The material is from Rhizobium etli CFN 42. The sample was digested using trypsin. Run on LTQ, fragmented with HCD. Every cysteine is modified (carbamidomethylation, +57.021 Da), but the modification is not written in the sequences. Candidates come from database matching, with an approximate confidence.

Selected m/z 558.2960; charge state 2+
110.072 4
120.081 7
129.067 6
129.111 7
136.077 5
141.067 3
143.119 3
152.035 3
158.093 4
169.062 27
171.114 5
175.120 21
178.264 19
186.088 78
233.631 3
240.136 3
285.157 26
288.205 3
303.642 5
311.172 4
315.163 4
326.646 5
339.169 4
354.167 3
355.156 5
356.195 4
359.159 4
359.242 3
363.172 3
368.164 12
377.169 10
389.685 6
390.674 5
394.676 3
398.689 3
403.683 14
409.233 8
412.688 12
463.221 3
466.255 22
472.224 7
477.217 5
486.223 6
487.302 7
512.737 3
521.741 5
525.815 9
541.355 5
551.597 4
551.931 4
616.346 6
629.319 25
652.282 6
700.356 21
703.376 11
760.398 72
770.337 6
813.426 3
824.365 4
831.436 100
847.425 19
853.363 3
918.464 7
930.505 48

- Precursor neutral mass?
  In daltons, 1114.577, from (m/z − 1.00728) × 2.

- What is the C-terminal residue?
  It is arginine (R).

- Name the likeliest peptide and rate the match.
  GQVAGSEQAIR 0.99

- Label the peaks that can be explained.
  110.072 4 unassigned
120.081 7 unassigned
129.067 6 int AG
129.111 7 unassigned
136.077 5 unassigned
141.067 3 unassigned
143.119 3 int VA-CO
152.035 3 unassigned
158.093 4 a2
169.062 27 b2-NH3
171.114 5 int VA
175.120 21 y1
178.264 19 unassigned
186.088 78 b2
233.631 3 unassigned
240.136 3 unassigned
285.157 26 b3
288.205 3 y2
303.642 5 unassigned
311.172 4 unassigned
315.163 4 unassigned
326.646 5 unassigned
339.169 4 b4-NH3
354.167 3 unassigned
355.156 5 unassigned
356.195 4 b4
359.159 4 unassigned
359.242 3 y3
363.172 3 unassigned
368.164 12 unassigned
377.169 10 unassigned
389.685 6 unassigned
390.674 5 unassigned
394.676 3 unassigned
398.689 3 unassigned
403.683 14 unassigned
409.233 8 unassigned
412.688 12 unassigned
463.221 3 unassigned
466.255 22 unassigned
472.224 7 unassigned
477.217 5 unassigned
486.223 6 unassigned
487.302 7 y4
512.737 3 unassigned
521.741 5 unassigned
525.815 9 unassigned
541.355 5 unassigned
551.597 4 unassigned
551.931 4 unassigned
616.346 6 y5
629.319 25 unassigned
652.282 6 unassigned
700.356 21 unassigned
703.376 11 y6
760.398 72 y7
770.337 6 unassigned
813.426 3 y8-H2O
824.365 4 unassigned
831.436 100 y8
847.425 19 unassigned
853.363 3 unassigned
918.464 7 unassigned
930.505 48 y9

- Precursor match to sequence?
  The error is +3.9 ppm, given a calculated m/z of 558.2938.

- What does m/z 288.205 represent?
  For m/z 288.205, the assignment is y2: the last 2 residues (IR), charge 1+.